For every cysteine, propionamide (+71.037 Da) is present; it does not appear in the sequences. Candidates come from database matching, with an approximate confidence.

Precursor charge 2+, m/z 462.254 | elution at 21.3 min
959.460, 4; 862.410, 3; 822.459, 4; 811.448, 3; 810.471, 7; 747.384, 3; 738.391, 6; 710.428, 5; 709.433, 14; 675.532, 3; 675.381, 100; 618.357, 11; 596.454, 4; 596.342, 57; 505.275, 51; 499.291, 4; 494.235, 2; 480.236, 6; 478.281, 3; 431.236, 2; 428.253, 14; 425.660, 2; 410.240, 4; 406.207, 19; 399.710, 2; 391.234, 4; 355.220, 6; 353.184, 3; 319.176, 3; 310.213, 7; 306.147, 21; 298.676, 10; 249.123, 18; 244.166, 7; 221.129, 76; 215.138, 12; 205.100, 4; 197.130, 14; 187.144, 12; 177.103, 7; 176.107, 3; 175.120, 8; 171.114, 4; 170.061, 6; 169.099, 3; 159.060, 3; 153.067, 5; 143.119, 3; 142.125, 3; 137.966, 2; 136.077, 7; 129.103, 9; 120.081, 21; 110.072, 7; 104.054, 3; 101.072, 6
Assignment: TFGIVSSGR - 99%
Mods: none; Molecular formula: C40H66N12O13; Theoretical neutral mass: 922.4872 Da; Share of listed intensity explained: 55%; Source protein: Succinate--CoA ligase [ADP-forming] subunit alpha (sucD, A0A1M6BJV2); Specificity: one end was not made by the enzyme
Peak labels:
ion	m/z
immonium F	120.081
internal GI-CO	143.119
internal GI	171.114
y1+	175.120
internal FG-CO	177.103
internal FG	205.100
a2+	221.129
b2+	249.123
b3+	306.147
y3+	319.176
y4+	406.207
y5+	505.275
y6+	618.357
y7+	675.381
y8+	822.459

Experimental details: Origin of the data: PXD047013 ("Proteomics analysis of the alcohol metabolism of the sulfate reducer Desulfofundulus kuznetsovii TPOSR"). The specimen is from Desulfofundulus sp. TPOSR. Recorded for this sample: strain: TPOSR (DSM 110707); genome: GCF_011393055.1; material: cells; treatment: lactate (20 mM) as electron donor; time: mid-exponential phase. Proteolytic enzyme: trypsin. MS/MS on Orbitrap Exploris 480, fragmentation by HCD.